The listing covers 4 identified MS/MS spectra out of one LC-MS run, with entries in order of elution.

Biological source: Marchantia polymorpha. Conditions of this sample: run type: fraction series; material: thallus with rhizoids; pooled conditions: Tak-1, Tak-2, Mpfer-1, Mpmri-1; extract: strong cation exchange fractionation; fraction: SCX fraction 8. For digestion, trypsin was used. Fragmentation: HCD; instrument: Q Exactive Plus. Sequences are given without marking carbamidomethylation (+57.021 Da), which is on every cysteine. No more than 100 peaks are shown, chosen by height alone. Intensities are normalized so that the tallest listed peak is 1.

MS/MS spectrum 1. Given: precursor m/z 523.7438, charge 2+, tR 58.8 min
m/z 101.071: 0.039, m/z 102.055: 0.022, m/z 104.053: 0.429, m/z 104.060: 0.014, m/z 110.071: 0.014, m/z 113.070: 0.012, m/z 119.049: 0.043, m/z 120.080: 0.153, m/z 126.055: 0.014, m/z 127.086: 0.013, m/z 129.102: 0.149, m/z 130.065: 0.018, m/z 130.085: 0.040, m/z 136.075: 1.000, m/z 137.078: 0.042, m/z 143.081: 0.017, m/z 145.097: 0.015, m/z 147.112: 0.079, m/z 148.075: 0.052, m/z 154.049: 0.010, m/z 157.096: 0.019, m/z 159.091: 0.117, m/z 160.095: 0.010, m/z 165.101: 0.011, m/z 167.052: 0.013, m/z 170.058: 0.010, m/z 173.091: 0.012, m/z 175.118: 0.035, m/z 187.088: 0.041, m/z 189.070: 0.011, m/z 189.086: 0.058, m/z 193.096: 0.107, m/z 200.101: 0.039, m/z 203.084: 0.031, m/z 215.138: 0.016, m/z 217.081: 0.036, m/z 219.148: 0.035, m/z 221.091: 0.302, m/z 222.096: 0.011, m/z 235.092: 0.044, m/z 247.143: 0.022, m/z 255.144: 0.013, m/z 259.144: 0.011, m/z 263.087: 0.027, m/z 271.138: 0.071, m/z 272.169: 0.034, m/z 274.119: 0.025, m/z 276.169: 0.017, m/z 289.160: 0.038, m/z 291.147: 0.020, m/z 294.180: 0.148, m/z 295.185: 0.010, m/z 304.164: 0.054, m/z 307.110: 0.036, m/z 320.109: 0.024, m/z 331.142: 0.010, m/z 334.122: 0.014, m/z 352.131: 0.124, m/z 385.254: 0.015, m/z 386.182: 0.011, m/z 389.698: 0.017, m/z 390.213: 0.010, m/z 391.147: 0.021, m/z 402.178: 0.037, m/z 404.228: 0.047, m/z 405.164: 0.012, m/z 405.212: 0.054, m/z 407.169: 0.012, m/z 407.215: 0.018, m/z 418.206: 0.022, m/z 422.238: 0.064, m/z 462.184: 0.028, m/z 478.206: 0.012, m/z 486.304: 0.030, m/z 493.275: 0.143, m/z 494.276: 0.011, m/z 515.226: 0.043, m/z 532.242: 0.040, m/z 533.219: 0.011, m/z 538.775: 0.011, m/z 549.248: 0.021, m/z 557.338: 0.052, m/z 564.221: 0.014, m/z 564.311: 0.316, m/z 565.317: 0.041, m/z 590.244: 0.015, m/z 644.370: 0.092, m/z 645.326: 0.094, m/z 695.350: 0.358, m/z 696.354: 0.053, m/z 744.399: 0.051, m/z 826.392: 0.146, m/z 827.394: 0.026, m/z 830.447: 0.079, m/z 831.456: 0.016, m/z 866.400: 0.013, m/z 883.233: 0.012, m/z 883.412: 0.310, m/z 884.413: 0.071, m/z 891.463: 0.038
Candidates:
1) YGMMAAQFK (99%)
Fragment assignments:
147.11	y1
294.18	y2
422.24	y3
493.28	y4
247.14	y4(2+)
564.31	y5
695.35	y6
826.39	y7
883.41	y8
221.09	b2
352.13	b3
129.10	y1-H2O
130.09	y1-NH3
276.17	y2-H2O
404.23	y3-H2O
405.21	y3-NH3
334.12	b3-H2O
193.10	a2
515.23	p-NH3(2+)
143.08	internal-AA
189.07	internal-GM
200.10	internal-AQ
203.08	internal-MA
235.09	internal-MM-CO
263.09	internal-MM
271.14	internal-AAQ
274.12	internal-MAA
320.11	internal-GMM
391.15	internal-GMMA
402.18	internal-MAAQ
418.21	internal-AAQF
101.07	imm. Q
104.05	imm. M
120.08	imm. F
136.08	imm. Y
137.08	imm. Y+i
222.10	b2+i
295.19	y2+i
494.28	y4+i
565.32	y5+i
696.35	y6+i
827.39	y7+i
884.41	y8+i

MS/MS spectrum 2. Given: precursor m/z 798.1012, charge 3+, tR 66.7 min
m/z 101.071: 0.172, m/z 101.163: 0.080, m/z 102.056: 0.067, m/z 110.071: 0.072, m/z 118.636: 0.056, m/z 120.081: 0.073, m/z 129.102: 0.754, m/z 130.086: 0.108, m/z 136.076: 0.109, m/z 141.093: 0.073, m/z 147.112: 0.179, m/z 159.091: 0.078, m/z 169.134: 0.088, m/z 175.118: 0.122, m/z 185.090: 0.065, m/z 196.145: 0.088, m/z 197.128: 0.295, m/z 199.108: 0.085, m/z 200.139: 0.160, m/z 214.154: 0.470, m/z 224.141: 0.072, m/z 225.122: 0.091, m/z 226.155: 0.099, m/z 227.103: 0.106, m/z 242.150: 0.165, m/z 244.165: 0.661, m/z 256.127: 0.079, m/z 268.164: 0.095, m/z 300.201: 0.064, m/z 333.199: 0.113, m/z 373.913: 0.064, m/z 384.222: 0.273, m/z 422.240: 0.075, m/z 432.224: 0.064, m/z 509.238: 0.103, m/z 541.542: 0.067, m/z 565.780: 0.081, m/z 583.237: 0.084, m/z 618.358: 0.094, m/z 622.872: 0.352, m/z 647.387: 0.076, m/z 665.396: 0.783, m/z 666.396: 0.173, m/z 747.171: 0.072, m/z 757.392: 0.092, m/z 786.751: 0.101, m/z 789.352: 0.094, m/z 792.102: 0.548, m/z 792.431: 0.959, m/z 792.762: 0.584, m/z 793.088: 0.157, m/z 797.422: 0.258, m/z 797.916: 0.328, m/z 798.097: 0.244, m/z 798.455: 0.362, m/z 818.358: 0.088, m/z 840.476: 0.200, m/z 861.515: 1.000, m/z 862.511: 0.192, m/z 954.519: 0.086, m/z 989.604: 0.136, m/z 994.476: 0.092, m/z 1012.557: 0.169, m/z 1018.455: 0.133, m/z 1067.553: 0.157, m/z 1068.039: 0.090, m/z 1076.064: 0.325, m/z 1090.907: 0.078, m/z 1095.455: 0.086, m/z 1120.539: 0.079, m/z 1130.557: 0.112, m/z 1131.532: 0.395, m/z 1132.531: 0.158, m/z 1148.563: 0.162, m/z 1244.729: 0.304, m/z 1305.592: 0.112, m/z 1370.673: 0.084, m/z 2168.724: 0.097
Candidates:
1) QIQDDLHQGLPSAKPVPPVGAPK (90%)
Fragment assignments:
147.11	y1
244.17	y2
665.40	y7
333.20	y7(2+)
861.52	y9
989.60	y10
1244.73	y13
622.87	y13(2+)
840.48	y17(2+)
954.52	y19(2+)
1076.06	y21(2+)
242.15	b2
1148.56	b10
129.10	y1-H2O
130.09	y1-NH3
226.16	y2-H2O
1067.55	y21-NH3(2+)
224.14	b2-H2O
225.12	b2-NH3
583.24	b5-NH3
1018.46	b9-NH3
509.24	b9-H2O(2+)
1130.56	b10-H2O
1131.53	b10-NH3
565.78	b10-H2O(2+)
757.39	b14-H2O(2+)
101.07	a1
214.15	a2
792.10	p-H2O(3+)
792.43	p-NH3(3+)
798.10	p(3+)
169.13	internal-PV-CO
185.09	internal-PS
197.13	internal-PV
200.14	internal-AK
256.13	internal-PSA
268.16	internal-GLP
384.22	internal-PSAK
422.24	internal-PPVGA
110.07	imm. H
666.40	y7+i
792.76	p-NH3(3+)+i
862.51	y9+i
1132.53	b10-NH3+i

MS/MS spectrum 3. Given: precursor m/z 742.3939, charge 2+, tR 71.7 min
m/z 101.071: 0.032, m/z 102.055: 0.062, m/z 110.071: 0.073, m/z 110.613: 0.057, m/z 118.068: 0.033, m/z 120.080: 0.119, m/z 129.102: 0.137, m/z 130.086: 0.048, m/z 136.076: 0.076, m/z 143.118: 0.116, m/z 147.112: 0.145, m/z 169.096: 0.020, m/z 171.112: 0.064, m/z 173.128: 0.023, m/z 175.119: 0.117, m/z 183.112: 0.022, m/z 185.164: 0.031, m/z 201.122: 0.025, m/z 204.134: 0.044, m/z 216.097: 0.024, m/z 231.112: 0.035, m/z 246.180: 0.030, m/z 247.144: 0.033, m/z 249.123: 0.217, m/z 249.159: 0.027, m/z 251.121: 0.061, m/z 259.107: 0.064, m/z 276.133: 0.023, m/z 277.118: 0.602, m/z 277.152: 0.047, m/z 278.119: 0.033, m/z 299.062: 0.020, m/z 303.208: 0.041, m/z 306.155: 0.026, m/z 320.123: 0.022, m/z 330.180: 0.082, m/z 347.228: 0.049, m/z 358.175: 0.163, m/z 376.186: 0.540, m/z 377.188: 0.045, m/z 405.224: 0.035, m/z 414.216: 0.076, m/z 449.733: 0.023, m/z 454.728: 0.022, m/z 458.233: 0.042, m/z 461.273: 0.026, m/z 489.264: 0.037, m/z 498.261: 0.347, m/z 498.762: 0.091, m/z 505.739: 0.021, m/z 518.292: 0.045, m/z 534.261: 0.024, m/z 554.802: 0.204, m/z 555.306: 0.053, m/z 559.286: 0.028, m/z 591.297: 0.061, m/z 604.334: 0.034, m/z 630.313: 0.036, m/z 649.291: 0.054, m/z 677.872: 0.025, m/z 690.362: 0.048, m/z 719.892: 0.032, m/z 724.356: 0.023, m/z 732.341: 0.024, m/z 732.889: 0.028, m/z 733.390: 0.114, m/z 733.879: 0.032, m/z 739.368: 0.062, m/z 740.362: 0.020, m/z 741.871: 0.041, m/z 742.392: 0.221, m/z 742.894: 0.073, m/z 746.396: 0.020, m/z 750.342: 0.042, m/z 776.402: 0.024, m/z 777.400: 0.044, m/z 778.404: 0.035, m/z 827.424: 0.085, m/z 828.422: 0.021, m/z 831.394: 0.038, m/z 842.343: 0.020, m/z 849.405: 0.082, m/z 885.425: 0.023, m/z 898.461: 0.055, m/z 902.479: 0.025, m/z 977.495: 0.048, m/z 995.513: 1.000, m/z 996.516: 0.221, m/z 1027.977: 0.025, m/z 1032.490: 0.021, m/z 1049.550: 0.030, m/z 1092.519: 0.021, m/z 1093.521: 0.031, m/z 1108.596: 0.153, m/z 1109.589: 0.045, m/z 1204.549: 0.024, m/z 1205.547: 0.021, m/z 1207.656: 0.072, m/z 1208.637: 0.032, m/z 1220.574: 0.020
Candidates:
1) EFVLPAHVEDTVK (99%)
Fragment assignments:
147.11	y1
246.18	y2
347.23	y3
591.30	y5
690.36	y6
827.42	y7
414.22	y7(2+)
898.46	y8
449.73	y8(2+)
995.51	y9
498.26	y9(2+)
1108.60	y10
554.80	y10(2+)
1207.66	y11
604.33	y11(2+)
677.87	y12(2+)
277.12	b2
376.19	b3
489.26	b4
129.10	y1-H2O
130.09	y1-NH3
977.50	y9-H2O
259.11	b2-H2O
358.18	b3-H2O
776.40	b7-H2O
102.06	a1
249.12	a2
461.27	a4
733.39	p-H2O(2+)
733.88	p-NH3(2+)
742.39	p(2+)
169.10	internal-PA
173.13	internal-TV-CO
183.11	internal-TV-H2O
201.12	internal-TV
247.14	internal-FV
306.16	internal-PAH
405.22	internal-PAHV
649.29	internal-PAHVED
110.07	imm. H
120.08	imm. F
278.12	b2+i
377.19	b3+i
498.76	y9(2+)+i
555.31	y10(2+)+i
742.89	p(2+)+i
828.42	y7+i
996.52	y9+i

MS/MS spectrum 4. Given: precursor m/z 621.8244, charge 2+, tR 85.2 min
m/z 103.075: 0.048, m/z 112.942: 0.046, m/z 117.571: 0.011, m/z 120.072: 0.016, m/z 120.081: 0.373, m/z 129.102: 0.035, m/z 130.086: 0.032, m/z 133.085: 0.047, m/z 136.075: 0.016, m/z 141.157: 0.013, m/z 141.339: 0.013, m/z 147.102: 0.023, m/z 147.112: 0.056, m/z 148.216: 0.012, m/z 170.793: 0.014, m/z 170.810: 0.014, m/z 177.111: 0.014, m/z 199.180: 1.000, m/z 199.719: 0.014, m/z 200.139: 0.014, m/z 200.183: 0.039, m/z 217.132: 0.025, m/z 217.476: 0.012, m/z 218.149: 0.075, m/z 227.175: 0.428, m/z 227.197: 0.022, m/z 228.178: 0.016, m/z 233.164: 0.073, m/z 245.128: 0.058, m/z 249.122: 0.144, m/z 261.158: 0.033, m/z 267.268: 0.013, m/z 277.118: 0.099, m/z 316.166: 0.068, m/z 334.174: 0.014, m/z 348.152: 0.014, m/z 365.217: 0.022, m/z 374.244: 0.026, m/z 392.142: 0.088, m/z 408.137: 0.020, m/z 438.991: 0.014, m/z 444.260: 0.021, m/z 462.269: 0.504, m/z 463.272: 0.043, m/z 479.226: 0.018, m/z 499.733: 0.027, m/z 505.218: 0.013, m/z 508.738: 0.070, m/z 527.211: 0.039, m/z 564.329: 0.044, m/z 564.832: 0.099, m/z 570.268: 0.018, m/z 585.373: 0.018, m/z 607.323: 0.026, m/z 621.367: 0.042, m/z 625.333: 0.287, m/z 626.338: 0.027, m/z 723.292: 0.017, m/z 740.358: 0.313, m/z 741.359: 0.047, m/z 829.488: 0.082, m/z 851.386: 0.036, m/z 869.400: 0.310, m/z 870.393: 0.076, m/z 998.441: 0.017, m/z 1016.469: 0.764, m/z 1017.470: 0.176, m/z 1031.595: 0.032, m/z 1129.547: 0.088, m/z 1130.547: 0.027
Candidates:
1) LLFEDYPFAK (99%)
Fragment assignments:
147.11	y1
218.15	y2
365.22	y3
462.27	y4
625.33	y5
740.36	y6
869.40	y7
1016.47	y8
508.74	y8(2+)
1129.55	y9
227.18	b2
374.24	b3
129.10	y1-H2O
130.09	y1-NH3
200.14	y2-H2O
444.26	y4-H2O
851.39	y7-H2O
499.73	y8-H2O(2+)
199.18	a2
217.13	internal-PF-CO
233.16	internal-LF-CO
245.13	internal-PF
249.12	internal-FE-CO
261.16	internal-LF
277.12	internal-FE
316.17	internal-PFA
392.14	internal-FED
408.14	internal-EDY
479.23	internal-YPFA
120.08	imm. F
136.08	imm. Y
200.18	a2+i
228.18	b2+i
463.27	y4+i
626.34	y5+i
741.36	y6+i
1017.47	y8+i
1130.55	y9+i